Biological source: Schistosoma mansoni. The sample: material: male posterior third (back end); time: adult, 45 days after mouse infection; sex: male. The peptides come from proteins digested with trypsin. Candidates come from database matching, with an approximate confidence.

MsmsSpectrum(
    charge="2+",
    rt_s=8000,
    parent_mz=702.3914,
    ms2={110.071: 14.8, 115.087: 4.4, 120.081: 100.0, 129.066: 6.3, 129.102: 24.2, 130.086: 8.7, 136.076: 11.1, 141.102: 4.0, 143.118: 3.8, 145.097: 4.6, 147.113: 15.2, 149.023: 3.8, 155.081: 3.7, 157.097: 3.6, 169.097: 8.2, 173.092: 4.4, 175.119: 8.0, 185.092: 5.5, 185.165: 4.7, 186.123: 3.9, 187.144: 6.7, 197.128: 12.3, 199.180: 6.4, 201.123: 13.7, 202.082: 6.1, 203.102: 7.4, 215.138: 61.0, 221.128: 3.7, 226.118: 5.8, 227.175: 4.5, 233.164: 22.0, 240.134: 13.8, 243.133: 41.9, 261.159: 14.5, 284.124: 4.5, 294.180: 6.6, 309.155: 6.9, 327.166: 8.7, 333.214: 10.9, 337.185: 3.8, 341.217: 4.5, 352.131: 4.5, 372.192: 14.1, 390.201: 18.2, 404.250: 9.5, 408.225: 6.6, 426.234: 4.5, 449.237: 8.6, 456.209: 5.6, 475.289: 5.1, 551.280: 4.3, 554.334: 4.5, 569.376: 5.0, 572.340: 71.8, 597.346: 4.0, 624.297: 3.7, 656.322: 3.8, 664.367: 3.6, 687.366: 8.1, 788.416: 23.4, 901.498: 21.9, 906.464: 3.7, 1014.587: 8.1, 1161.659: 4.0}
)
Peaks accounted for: 147.113 -> y1 | 333.214 -> y3 | 404.250 -> y4 | 475.289 -> y5 | 572.340 -> y6 | 687.366 -> y7 | 788.416 -> y8 | 901.498 -> y9 | 1014.587 -> y10 | 1161.659 -> y11 | 243.133 -> b2 | 390.201 -> b3 | 129.102 -> y1-H2O | 130.086 -> y1-NH3 | 554.334 -> y6-H2O | 372.192 -> b3-H2O | 215.138 -> a2 | 141.102 -> internal PA-CO | 169.097 -> internal PA | 199.180 -> internal LL-CO | 227.175 -> internal LL | 233.164 -> internal IF-CO | 240.134 -> internal PAA | 261.159 -> internal IF | 284.124 -> internal DPA | 327.166 -> internal PAAS | 426.234 -> internal PAASV | 120.081 -> Imm-F
Possible peptides:
1. EIFLLTDPAASVK	very high, 99%
Mass error: -1.8 ppm
Bond coverage: 10 of 12
Organism: Schistosoma mansoni
Measured neutral mass: 1402.768 Da
Order not shown by the fragments: E1-I2, S11-V12